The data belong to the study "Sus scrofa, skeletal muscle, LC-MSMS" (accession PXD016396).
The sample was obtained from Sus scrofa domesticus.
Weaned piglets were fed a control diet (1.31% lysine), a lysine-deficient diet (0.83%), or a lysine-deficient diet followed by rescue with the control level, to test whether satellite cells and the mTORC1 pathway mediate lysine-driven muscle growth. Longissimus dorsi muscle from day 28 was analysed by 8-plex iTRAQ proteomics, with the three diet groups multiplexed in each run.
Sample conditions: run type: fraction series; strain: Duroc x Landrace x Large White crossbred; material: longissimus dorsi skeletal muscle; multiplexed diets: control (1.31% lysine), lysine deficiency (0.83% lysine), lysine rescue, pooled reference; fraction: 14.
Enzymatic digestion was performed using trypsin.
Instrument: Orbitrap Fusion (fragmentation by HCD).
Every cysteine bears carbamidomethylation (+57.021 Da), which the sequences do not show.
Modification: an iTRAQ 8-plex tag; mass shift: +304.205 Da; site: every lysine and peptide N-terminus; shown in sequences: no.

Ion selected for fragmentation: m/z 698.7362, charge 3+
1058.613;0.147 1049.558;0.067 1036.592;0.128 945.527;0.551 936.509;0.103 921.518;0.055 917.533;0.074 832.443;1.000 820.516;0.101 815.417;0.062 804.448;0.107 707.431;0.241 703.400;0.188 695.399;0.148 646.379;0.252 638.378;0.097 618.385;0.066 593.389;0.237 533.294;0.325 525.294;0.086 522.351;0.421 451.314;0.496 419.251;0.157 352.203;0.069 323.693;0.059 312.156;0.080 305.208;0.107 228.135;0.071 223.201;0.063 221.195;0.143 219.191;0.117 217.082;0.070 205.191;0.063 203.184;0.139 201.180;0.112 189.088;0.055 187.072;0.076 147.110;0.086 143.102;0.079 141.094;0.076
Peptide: NNLGELIN(deam)TLNAAK - 95%
PTMs: deamidation on N8
Cleavages seen: 12 of 13
Order not fixed by the main ion series: N8-T9
What each peak is: GE internal = 187.07; N(deam)T-CO internal = 189.09; N(deam)T internal = 217.08; NL internal = 228.14; b1 = 419.25; y1 = 451.31; y2 = 522.35; b2 = 533.29; y3 = 593.39; a3 = 618.39; b3 = 646.38; b4 = 703.40; y4 = 707.43; a5 = 804.45; b5-NH3 = 815.42; y5 = 820.52; b5 = 832.44; a6 = 917.53; b6 = 945.53; y7 = 1036.59; b7 = 1058.61